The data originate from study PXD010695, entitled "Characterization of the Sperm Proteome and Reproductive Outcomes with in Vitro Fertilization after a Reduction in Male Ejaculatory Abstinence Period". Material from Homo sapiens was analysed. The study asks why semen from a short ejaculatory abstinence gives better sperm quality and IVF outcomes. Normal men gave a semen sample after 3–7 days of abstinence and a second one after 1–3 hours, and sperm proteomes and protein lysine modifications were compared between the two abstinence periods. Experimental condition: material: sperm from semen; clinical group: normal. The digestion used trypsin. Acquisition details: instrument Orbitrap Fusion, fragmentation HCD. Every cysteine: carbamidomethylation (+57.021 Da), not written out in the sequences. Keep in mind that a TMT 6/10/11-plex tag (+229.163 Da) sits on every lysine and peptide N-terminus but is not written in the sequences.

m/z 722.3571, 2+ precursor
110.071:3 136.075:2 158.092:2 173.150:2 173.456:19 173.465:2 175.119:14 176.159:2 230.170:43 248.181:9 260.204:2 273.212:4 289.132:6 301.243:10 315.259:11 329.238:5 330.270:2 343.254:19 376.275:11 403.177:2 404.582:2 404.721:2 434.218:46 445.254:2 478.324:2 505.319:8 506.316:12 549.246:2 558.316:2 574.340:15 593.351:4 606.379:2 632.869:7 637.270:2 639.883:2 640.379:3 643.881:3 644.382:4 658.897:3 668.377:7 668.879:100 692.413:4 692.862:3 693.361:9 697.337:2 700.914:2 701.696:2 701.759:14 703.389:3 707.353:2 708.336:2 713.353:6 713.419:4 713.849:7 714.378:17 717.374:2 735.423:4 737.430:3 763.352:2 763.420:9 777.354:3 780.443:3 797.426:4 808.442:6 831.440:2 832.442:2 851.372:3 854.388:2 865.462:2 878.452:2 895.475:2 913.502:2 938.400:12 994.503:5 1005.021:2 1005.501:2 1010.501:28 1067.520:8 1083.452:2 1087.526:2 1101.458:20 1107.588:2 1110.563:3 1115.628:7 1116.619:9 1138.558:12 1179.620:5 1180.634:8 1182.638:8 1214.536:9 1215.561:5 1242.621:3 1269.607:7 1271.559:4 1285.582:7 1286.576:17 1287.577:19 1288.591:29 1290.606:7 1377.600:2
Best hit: LYSQSSDGAMR
Match confidence: 0.99
Alternative assignments: none in contention
Modifications: only the fixed ones
Chemical formula: C57[13C]4H99N16[15N]O21S
Backbone bonds with an ion: 9 of 10
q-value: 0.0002
Protein match: Interferon-inducible GTPase 5 (IRGC, Q6NXR0)
Location: 346-356
Species: Homo sapiens
Observed mass: 1442.700 Da
Annotation:
136.075  Imm-Y
158.092  y(1)-NH3
175.119  y(1)
230.170  whole tag
289.132  y(2)-NH3
315.259  a(1)
343.254  b(1)
434.218  y(4)
478.324  a(2)
506.316  b(2)
549.246  y(5)
593.351  b(3)
713.353  precursor-H2O²⁺
713.849  precursor-NH3²⁺
780.443  a(5)
808.442  b(5)
851.372  y(8)
878.452  b(6)-NH3
895.475  b(6)
938.400  y(9)
1010.501  b(7)
1067.520  b(8)
1083.452  y(10)-H2O
1101.458  y(10)
1110.563  a(9)
1138.558  b(9)
1269.607  b(10)